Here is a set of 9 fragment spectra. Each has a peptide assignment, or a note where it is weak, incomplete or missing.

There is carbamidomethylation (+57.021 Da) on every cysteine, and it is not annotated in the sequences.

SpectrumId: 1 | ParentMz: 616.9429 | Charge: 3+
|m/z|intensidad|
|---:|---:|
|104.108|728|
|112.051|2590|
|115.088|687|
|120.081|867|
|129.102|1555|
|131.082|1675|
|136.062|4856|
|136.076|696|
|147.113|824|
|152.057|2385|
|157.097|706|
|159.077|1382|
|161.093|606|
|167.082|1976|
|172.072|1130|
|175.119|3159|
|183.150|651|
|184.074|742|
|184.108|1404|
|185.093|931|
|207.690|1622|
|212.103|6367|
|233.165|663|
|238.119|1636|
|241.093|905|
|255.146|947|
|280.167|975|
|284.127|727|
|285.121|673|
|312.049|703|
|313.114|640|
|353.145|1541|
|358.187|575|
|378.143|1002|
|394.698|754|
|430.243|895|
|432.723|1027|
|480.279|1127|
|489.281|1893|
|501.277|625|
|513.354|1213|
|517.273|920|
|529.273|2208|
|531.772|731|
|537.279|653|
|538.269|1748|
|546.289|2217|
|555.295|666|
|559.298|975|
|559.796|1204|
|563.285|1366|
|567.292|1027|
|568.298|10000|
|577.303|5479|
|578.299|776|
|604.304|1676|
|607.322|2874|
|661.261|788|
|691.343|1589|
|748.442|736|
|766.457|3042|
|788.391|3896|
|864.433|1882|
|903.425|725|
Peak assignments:
172.072 → b2+
175.119 → y1+
241.093 → b3-H2O+
255.146 → y2-NH3+
313.114 → b4-NH3+
394.698 → y8++
430.243 → y4+
517.273 → y5+
604.304 → y6+
691.343 → y7+
788.391 → y8+
903.425 → y9+
Peptide call: GNSAAPLS[+79.9663]PADPSSSSAPR - 0.85; alternatively GNS[+79.9663]AAPLSPADPSSSSAPR - 0.05
The fragments leave the site open.
Intensity explained: 17%; Organism: Neurospora crassa; Precursor neutral mass: 1847.807 Da

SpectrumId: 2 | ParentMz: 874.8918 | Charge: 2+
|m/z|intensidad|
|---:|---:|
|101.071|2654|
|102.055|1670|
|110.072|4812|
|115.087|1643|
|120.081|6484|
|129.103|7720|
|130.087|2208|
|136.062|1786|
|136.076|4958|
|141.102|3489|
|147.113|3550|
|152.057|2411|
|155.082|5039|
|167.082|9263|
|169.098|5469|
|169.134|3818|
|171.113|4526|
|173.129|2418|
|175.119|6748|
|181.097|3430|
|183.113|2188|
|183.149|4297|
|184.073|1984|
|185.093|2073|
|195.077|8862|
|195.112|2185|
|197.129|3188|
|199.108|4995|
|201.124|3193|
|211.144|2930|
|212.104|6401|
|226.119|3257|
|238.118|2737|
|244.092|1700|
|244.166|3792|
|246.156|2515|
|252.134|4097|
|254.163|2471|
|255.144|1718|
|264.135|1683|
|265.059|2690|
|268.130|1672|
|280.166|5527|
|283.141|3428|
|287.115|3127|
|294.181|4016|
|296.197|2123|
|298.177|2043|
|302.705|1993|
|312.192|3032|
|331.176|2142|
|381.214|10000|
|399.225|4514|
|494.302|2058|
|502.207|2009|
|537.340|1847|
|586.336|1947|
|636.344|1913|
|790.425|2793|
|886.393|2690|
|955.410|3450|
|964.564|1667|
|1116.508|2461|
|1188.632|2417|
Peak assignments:
101.071 → immonium Q
110.072 → immonium H
171.113 → a2+
181.097 → b2-H2O+
199.108 → b2+
280.166 → int PLS-H2O
287.115 → y2+
294.181 → b3-H2O+
298.177 → int PLS
312.192 → b3+
381.214 → b4-H2O+
399.225 → b4+
494.302 → b5-H2O+
502.207 → y4+
886.393 → y8+
955.410 → y9-H3PO4+
Peptide call: TPLSIPSS[+79.9663]PGMVSQHM - 0.80; alternatively TPLSIPS[+79.9663]SPGMVSQHM - 0.05
The fragments leave the site open.
Organism: Neurospora crassa; Precursor neutral mass: 1747.769 Da

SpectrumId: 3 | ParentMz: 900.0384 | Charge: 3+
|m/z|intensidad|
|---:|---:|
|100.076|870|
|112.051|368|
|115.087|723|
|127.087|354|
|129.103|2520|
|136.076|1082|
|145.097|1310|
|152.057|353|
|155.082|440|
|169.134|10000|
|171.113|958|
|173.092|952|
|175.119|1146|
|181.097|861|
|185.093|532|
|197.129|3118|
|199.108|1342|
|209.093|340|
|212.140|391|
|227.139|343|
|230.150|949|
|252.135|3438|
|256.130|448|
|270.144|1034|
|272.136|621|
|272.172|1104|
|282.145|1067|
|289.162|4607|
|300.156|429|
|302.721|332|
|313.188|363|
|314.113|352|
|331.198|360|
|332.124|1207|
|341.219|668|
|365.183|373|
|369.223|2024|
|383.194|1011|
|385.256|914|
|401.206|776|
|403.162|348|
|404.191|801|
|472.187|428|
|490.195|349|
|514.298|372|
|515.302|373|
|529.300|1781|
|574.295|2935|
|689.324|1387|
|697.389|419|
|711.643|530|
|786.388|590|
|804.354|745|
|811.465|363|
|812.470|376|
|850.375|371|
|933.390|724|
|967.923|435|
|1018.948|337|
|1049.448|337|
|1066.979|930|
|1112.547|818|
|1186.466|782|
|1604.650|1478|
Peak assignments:
136.076 → immonium Y
171.113 → a2+
175.119 → y1+
181.097 → b2-H2O+
199.108 → b2+
272.172 → y2+
282.145 → b3-H3PO4+
1112.547 → y9+
Peptide call: TPT[+79.9663]PWGEELY[+79.9663]HDQHDALFEPR - 0.65; alternatively T[+79.9663]PTPWGEELY[+79.9663]HDQHDALFEPR - 0.20
The fragments leave the site open.
Organism: Neurospora crassa; Precursor neutral mass: 2697.093 Da

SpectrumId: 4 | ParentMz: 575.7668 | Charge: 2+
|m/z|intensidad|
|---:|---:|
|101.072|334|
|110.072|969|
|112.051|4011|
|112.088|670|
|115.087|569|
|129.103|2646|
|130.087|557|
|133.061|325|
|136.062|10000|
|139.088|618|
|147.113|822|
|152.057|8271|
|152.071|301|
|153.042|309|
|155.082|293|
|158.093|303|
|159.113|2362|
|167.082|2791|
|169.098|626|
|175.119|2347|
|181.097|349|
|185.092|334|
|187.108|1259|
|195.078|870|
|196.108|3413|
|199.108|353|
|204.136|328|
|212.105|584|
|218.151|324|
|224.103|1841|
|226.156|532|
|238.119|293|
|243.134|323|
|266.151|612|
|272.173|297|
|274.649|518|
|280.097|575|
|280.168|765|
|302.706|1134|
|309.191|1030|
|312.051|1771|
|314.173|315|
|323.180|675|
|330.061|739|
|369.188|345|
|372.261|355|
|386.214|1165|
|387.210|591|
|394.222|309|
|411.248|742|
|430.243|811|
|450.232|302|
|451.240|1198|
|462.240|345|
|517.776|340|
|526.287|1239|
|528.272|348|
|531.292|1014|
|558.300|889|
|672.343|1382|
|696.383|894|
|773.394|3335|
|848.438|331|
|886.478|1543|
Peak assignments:
112.088 → immonium R-NH3
158.093 → y1-NH3+
159.113 → a2+
169.098 → b2-H2O+
175.119 → y1+
187.108 → b2+
369.188 → y3-NH3+
386.214 → y3+
696.383 → y6+
Peptide call: SVST[+79.9663]PNVPNR - 0.60; alternatively SVS[+79.9663]TPNVPNR - 0.30
The fragments leave the site open.
Organism: Neurospora crassa; Precursor neutral mass: 1149.519 Da

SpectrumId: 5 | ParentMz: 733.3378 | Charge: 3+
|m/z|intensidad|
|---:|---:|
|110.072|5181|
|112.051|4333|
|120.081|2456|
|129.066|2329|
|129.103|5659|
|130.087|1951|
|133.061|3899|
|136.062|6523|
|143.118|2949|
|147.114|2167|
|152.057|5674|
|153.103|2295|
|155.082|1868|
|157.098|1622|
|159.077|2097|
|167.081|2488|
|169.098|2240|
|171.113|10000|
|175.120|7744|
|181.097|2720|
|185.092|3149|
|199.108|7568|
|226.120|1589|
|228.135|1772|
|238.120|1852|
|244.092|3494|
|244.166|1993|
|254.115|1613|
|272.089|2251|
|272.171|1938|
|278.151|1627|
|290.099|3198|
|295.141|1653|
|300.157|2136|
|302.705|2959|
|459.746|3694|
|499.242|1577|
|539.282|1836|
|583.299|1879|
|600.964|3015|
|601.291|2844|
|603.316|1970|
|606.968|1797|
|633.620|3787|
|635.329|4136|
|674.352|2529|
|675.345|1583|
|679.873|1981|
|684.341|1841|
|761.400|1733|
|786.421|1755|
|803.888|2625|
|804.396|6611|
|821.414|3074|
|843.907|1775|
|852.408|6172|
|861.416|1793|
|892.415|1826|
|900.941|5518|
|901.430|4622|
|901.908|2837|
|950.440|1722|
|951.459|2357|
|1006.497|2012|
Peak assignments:
120.081 → immonium F
171.113 → a2+
175.120 → y1+
181.097 → b2-H2O+
199.108 → b2+
300.157 → b3+
633.620 → y17+++
803.888 → y15-H3PO4++
804.396 → y6+
852.408 → b9-H2O+
900.941 → y17-H3PO4++
951.459 → y18-H3PO4++
Peptide call: TPTPPSTTSSGGRS[+79.9663]PQEQFR - 0.80; alternatively TPTPPSTTSS[+79.9663]GGRSPQEQFR - 0.10
The fragments leave the site open.
Organism: Neurospora crassa; Precursor neutral mass: 2196.992 Da

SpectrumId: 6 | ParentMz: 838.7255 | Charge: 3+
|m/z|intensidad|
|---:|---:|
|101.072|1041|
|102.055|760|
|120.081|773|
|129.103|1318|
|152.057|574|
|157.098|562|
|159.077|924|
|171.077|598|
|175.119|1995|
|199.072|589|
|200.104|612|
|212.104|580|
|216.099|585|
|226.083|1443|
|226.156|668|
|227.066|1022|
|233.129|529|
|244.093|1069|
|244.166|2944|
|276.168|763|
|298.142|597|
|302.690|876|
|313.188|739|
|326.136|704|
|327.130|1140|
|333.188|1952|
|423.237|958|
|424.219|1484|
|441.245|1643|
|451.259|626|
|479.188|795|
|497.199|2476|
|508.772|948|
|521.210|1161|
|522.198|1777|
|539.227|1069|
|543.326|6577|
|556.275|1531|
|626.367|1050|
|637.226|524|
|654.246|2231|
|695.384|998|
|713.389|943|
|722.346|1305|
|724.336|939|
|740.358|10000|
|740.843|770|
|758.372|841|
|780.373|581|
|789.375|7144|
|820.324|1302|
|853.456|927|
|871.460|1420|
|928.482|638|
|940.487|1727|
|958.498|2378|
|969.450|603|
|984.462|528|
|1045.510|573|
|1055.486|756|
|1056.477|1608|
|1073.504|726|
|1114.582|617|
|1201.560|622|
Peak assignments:
101.072 → immonium Q
102.055 → a1+
175.119 → y1+
216.099 → a2+
226.083 → b2-H2O+
227.066 → b2-NH3+
244.093 → b2+
276.168 → y2+
327.130 → b3-H2O+
333.188 → y3+
479.188 → int ST[+79.9663]PI
543.326 → y5+
626.367 → y6-H3PO4+
713.389 → y7-H3PO4+
724.336 → y6+
871.460 → y9-H3PO4+
958.498 → y10-H3PO4+
969.450 → y9+
984.462 → b9-H2O+
1045.510 → a10+
1055.486 → b10-H2O+
1056.477 → y10+
1073.504 → b10+
1114.582 → y12-H3PO4+
1201.560 → b11+
Peptide call: ENTSGPRPYAQTGVSGTST[+79.9663]PIGTR - 0.85; alternatively ENTSGPRPYAQTGVSGTS[+79.9663]TPIGTR - 0.15
The fragments leave the site open.
Intensity explained: 36%; Organism: Neurospora crassa; Precursor neutral mass: 2513.155 Da

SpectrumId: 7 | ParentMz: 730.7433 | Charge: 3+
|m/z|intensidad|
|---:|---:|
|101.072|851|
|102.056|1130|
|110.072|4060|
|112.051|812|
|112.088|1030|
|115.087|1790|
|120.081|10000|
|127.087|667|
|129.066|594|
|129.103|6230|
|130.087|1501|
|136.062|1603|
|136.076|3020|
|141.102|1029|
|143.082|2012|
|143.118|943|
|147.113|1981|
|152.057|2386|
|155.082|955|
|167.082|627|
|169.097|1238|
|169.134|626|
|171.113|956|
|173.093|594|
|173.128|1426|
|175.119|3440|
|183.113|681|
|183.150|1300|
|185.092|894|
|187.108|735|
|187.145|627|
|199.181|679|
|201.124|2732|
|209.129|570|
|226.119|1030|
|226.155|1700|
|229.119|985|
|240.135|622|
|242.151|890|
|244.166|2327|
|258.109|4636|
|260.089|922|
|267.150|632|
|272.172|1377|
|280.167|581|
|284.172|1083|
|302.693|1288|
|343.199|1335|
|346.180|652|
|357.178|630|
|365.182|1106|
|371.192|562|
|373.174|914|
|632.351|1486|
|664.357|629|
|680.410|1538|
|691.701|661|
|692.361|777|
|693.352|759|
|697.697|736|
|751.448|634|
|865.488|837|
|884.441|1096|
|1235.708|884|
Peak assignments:
110.072 → immonium H
115.087 → a2+
129.103 → y1-H2O+
130.087 → y1-NH3+
143.082 → b2+
147.113 → y1+
258.109 → b3+
260.089 → int GSD
284.172 → y2+
343.199 → a4+
371.192 → b4+
373.174 → int GSDL
680.410 → y6+
751.448 → y7+
865.488 → y8+
1235.708 → y12+
Peptide call: AADIVGSDLIGTLVNAPLSVHK - 0.90
Intensity explained: 33%; Organism: Neurospora crassa; Precursor neutral mass: 2189.208 Da

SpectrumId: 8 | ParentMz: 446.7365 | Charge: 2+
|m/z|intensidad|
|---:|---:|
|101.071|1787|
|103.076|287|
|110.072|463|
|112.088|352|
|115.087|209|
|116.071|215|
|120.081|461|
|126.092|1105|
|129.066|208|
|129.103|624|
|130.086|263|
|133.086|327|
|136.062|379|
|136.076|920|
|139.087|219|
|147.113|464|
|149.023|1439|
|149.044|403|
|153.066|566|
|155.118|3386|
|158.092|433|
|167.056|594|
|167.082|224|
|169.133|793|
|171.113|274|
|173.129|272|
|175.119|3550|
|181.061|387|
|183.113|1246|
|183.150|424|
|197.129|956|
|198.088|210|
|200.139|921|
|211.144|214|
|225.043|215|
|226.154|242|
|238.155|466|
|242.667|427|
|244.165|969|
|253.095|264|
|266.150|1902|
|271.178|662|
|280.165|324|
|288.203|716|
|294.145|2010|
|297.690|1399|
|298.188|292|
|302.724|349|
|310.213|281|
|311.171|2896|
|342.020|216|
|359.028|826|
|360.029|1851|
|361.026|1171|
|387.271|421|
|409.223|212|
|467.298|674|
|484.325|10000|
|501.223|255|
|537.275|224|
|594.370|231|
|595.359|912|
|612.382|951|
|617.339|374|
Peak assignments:
101.071 → immonium Q
112.088 → immonium R-NH3
158.092 → y1-NH3+
169.133 → int PV-CO
175.119 → y1+
183.113 → b2-H3PO4+
197.129 → int PV
242.667 → y4++
253.095 → a2+
271.178 → y2-NH3+
288.203 → y2+
310.213 → int PVL
311.171 → b3-H3PO4+
387.271 → y3+
467.298 → y4-NH3+
484.325 → y4+
595.359 → y5-NH3+
612.382 → y5+
Peptide call: S[+79.9663]LQPVLR - 0.99
Intensity explained: 49%; Organism: Neurospora crassa; Precursor neutral mass: 891.458 Da

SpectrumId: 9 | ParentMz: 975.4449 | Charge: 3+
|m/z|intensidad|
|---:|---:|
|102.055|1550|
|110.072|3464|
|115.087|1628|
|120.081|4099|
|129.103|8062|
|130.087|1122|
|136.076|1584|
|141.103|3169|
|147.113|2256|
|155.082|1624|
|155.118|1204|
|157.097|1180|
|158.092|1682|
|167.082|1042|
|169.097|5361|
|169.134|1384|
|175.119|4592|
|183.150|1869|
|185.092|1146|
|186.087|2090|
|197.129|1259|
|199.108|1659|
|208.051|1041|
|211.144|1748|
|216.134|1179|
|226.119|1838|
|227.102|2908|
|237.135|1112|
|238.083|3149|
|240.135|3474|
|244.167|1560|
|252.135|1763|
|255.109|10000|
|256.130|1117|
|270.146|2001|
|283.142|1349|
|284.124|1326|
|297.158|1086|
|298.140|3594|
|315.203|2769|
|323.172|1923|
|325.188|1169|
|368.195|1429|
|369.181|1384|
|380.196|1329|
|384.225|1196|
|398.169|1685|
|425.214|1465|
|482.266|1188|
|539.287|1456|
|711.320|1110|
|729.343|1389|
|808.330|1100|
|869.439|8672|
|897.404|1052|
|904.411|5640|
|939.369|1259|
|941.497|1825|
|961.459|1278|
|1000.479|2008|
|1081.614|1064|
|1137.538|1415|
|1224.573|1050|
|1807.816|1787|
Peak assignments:
102.055 → immonium E
110.072 → immonium H
120.081 → immonium F
158.092 → a2+
175.119 → y1+
186.087 → b2+
255.109 → b3-H3PO4+
283.142 → int PGQ
284.124 → int GPE
298.140 → int PEA
368.195 → b4-H3PO4+
398.169 → int PGQD
425.214 → b5-H3PO4+
869.439 → y7+
904.411 → y15++
1000.479 → y8+
1137.538 → y9+
1224.573 → y10+
1807.816 → y15+
Peptide call: NAS[+79.9663]LGPEAALLPGQDWSHMPQFQGHR - 0.90
Intensity explained: 42%; Organism: Neurospora crassa; Precursor neutral mass: 2923.313 Da

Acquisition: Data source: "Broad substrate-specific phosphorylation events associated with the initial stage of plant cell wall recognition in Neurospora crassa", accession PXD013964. Species of origin: Neurospora crassa. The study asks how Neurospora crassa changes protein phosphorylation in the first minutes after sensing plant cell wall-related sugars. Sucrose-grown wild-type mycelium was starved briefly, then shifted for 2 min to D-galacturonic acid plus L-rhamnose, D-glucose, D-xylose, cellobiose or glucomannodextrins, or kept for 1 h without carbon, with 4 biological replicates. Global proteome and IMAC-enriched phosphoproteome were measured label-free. Protein digestion was performed with trypsin. Measurements were performed with Q Exactive as the instrument.